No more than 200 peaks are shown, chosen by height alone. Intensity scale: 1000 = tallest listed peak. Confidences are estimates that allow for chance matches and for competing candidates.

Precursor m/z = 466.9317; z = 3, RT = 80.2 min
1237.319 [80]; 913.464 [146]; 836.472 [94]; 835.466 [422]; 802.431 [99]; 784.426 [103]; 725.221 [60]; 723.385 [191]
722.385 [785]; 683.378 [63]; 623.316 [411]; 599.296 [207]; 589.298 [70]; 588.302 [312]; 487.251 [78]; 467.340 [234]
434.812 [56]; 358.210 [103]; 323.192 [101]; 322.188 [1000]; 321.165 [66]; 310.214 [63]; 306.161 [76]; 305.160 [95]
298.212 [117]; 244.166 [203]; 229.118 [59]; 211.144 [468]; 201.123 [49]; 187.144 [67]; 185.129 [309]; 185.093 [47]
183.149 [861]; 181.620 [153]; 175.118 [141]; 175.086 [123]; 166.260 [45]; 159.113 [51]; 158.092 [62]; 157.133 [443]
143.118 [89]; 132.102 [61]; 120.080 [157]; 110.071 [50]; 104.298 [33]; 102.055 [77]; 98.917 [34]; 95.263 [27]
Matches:
  ALLAVETLTENPK (0.99)
Modified residues: none; Molecular formula: C62H107N15O21; Calculated mass: 1397.7766 Da; Cleavages seen: 7 of 12; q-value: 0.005; Measured neutral mass: 1397.773 Da; Specificity: one end was not made by the enzyme; Order taken from the database: A1-L2, A4-E6, T7-L8, P12-K13
Annotated peaks: imm. E 102.055; a2 157.133; b2 185.129; y2 244.166; b3 298.212; y3 358.210; y4 487.251; y5 588.302; y6-H2O 683.378; y7-H2O 784.426; y7 802.431; y8-H2O 913.464

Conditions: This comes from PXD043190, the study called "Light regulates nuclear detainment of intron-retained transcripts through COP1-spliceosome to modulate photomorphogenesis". Source species: Arabidopsis thaliana. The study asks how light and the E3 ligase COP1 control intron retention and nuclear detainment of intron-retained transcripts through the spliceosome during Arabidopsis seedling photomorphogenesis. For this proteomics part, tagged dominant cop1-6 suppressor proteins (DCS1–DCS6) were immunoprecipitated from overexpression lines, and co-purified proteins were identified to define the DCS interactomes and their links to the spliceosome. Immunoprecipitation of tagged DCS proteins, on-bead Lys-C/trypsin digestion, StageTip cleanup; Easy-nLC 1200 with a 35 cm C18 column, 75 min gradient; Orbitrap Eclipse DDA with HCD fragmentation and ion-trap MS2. Recorded for this sample: genotype: DCS2 overexpression (YFP tag); treatment: immunoprecipitation bait DCS2 (YFP tag). The peptides result from digestion with trypsin. Fragmentation type: HCD.